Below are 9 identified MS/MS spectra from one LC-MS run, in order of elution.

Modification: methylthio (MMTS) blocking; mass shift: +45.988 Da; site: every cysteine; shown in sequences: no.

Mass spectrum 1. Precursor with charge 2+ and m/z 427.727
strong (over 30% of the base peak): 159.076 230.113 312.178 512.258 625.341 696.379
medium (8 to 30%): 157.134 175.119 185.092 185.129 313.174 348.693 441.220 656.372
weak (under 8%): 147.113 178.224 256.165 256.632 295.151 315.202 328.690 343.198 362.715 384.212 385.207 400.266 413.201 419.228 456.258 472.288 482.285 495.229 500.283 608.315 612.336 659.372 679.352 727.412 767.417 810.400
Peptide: SAALAEHR
How sure: confident, 99%
Not ruled out: none
What each peak is: y4 = 512.258, y6 = 696.379, b2 = 159.076, y5 = 625.341, b3 = 230.113, y2 = 312.178, y3 = 441.220, y6++ = 348.693, y5++ = 313.174, y1 = 175.119, int. AL-CO = 157.134, int. AL = 185.129, y7++ = 384.212, y4++ = 256.632, b4 = 343.198, y7 = 767.417, y2-NH3 = 295.151, a4 = 315.202, int. ALAE = 385.207, y4-NH3 = 495.229, y6-NH3 = 679.352, int. AAL = 256.165, y5-NH3 = 608.315

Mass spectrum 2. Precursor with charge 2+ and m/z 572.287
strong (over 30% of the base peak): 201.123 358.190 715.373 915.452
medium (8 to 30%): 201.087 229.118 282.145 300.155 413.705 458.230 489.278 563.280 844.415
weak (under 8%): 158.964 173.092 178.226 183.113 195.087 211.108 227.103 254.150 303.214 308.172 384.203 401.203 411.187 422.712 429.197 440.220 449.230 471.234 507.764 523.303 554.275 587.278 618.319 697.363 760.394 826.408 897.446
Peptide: EVAEPEGERK
How sure: confident, 99%
Not ruled out: none
What each peak is: y6 = 715.373, y8 = 915.452, y6++ = 358.190, a2 = 201.123, int. AE = 201.087, precursor-H2O++ = 563.280, b2 = 229.118, b3-H2O = 282.145, y7 = 844.415, b3 = 300.155, y8++ = 458.230, y7-H2O++ = 413.705, y4 = 489.278, b4 = 429.197, b2-H2O = 211.108, y5 = 618.319, b4-H2O = 411.187, y6-H2O = 697.363, a4 = 401.203, y9++ = 507.764, y2 = 303.214, y8-H2O = 897.446, y7++ = 422.712, int. EP = 227.103, int. AE-CO = 173.092, y7-H2O = 826.408

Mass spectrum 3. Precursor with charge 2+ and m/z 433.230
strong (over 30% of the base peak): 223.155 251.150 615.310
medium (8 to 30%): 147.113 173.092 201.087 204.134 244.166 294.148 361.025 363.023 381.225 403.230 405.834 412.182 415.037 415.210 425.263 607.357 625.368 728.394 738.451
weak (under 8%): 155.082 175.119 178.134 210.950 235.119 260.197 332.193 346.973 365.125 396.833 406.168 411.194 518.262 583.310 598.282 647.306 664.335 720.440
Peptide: HLPDAQGK
How sure: confident, 99%
Not ruled out: none
What each peak is: y6 = 615.310, a2 = 223.155, b2 = 251.150, y1 = 147.113, y4 = 403.230, int. PDAQ = 412.182, y7 = 728.394, y2 = 204.134, y6-NH3 = 598.282, y3 = 332.193, y5 = 518.262

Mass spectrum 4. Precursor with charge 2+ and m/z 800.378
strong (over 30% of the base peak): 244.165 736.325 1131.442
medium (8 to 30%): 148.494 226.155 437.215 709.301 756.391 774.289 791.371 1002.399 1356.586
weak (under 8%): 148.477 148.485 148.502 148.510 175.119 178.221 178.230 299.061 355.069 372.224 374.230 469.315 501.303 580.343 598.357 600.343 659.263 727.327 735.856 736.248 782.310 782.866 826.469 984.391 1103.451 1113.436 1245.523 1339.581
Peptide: EEREDDIDEPKPK
How sure: confident, 99%
Not ruled out: none
What each peak is: b9 = 1131.442, y2 = 244.165, b8 = 1002.399, y2-H2O = 226.155, b11 = 1356.586, b6 = 774.289, precursor-H2O++ = 791.371, y4 = 469.315, b9-H2O = 1113.436, y12++ = 735.856, b5 = 659.263, b8-H2O = 984.391, y7 = 826.469, a9 = 1103.451, y5-H2O = 580.343, y5 = 598.357, b12++ = 727.327

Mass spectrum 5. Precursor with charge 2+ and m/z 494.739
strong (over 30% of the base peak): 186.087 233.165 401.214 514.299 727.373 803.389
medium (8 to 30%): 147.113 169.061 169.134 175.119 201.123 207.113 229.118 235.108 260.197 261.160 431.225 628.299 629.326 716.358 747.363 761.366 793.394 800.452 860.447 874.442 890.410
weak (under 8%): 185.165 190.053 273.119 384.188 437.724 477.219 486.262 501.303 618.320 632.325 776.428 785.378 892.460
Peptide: GQSSDLPER
How sure: confident, 99%
Not ruled out: none
What each peak is: y7 = 803.389, y3 = 401.214, b2 = 186.087, y4 = 514.299, y6 = 716.358, b2-NH3 = 169.061, y5 = 629.326, int. DL-CO = 201.123, int. DL = 229.118, y1 = 175.119, y3-NH3 = 384.188, b3 = 273.119, y7-H2O = 785.378

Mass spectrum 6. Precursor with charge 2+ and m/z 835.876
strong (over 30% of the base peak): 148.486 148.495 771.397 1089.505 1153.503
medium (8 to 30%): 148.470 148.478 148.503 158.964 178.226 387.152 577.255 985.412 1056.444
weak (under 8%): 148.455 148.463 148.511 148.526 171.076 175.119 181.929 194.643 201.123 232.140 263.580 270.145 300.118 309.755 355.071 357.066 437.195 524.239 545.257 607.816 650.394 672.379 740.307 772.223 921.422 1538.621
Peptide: LSSTEPAGSTESEM(ox)TK
How sure: probable, 90%
Not ruled out: none
What each peak is: y11 = 1153.503, y11-CH4SO = 1089.505, y9 = 985.412, y11++ = 577.255, y10 = 1056.444, b3-H2O = 270.145, y11-CH4SO++ = 545.257, y4 = 524.239, y6 = 740.307, b2 = 201.123

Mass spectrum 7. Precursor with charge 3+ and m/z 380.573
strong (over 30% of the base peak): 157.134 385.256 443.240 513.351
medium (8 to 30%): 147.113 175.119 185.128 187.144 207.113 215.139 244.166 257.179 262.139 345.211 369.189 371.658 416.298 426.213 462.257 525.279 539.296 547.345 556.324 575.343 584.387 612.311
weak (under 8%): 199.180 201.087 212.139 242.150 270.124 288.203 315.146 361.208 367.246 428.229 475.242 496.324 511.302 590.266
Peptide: KWQLAPLRK
How sure: confident, 99%
Not ruled out: none
What each peak is: y4 = 513.351, b3 = 443.240, int. LA-CO = 157.134, b4 = 556.324, y4++ = 257.179, b3-NH3 = 426.213, y1 = 147.113, y3 = 416.298, int. LA = 185.128, b4-NH3 = 539.296, y5 = 584.387, int. WQ = 315.146, int. QL = 242.150, y4-NH3 = 496.324, int. WQL = 428.229, int. PLR = 367.246

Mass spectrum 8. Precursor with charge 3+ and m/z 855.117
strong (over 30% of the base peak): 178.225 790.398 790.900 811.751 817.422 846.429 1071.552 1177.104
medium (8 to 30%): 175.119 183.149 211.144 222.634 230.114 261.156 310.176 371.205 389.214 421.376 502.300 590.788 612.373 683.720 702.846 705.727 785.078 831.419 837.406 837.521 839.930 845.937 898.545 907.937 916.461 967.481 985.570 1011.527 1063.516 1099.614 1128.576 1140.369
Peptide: IPPNPSVHTHQQQNSPVTVIQNK
How sure: probable, 90%
Not ruled out: none
What each peak is: y22+++ = 817.422, y21++ = 1177.104, y19++ = 1071.552, a2 = 183.149, y20++ = 1128.576, y3 = 389.214, y2 = 261.156, b2 = 211.144, y10 = 1099.614, y3-H2O = 371.205, y8 = 898.545, y9 = 985.570, y4 = 502.300

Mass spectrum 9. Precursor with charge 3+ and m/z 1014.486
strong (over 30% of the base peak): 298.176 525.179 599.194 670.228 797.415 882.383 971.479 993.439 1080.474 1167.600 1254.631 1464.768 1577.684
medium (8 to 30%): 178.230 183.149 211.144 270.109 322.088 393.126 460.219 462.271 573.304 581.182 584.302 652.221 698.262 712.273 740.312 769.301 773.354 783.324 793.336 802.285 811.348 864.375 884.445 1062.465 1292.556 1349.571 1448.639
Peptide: SLGYHSGAGYSPDGVEPISPVSSPSLTHDK
How sure: probable, 90%
Not ruled out: none
What each peak is: y11 = 1167.600, y14 = 1464.768, y9 = 971.479, y12 = 1254.631, b16 = 1577.684, b11 = 1080.474, y7 = 797.415, b10 = 993.439, int. PIS = 298.176, b11-H2O = 1062.465, int. PI-CO = 183.149, b14 = 1349.571, y8 = 884.445, b15 = 1448.639, int. PDG = 270.109, b13 = 1292.556, int. PI = 211.144, b8 = 773.354, y11++ = 584.302

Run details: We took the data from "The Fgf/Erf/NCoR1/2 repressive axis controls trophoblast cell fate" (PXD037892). Organism of origin: Mus musculus. Sample details: strain: TSGFP trophoblast stem cell line; material: trophoblast stem cells; genotype: Tbl1x-3xFlag overexpression; treatment: PD0325901; dose: 3 µM; extract: anti-FLAG co-immunoprecipitation of nuclear extract, on-bead digest; method: Orbitrap Fusion Lumos. Digestion was done with trypsin. MS2 fragmentation method: HCD.